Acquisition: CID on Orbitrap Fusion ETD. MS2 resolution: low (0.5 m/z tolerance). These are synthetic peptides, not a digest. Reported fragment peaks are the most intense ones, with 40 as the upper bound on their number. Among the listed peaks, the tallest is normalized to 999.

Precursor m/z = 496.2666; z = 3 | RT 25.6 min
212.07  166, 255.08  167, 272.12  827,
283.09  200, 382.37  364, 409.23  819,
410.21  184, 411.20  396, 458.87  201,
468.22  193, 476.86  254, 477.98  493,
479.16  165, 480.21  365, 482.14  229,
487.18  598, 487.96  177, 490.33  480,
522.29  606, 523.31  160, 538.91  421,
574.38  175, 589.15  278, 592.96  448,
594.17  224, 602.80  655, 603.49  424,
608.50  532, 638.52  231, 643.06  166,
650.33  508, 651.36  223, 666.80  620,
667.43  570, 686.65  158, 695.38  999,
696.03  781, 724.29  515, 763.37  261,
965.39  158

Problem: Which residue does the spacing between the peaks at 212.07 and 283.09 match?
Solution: The spacing comes out at 71.02. That corresponds to alanine (A), residue mass 71.04.

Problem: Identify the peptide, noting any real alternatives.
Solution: PGGAGASPELQLHPR - 0.90

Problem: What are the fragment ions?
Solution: 212.07 is b3, 255.08 is y2-17 or a4, 272.12 is y2, 283.09 is b4, 382.37 is y6^2, 409.23 is y3, 410.21 is y3 isotope, 411.20 is b6, 490.33 is p-18^3, 522.29 is y4, 523.31 is y4 isotope, 538.91 is y9^2, 574.38 is y10^2, 602.80 is y11^2, 608.50 is b13^2, 638.52 is y12^2, 650.33 is y5, 651.36 is y5 isotope, 666.80 is y13^2, 695.38 is y14^2, 724.29 is b9, 763.37 is y6, 965.39 is b11

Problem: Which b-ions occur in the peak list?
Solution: b3, b4, b6, b9, b11 and b13.

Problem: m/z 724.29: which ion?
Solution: m/z 724.29 corresponds to b9, i.e. the first 9 residues (PGGAGASPE), charge 1+.

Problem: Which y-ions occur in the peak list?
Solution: y2, y3, y4, y5, y6, y9, y10, y11, y12, y13 and y14.

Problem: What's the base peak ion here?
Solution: m/z 695.38: y14^2, the last 14 residues (GGAGASPELQLHPR), charge 2+.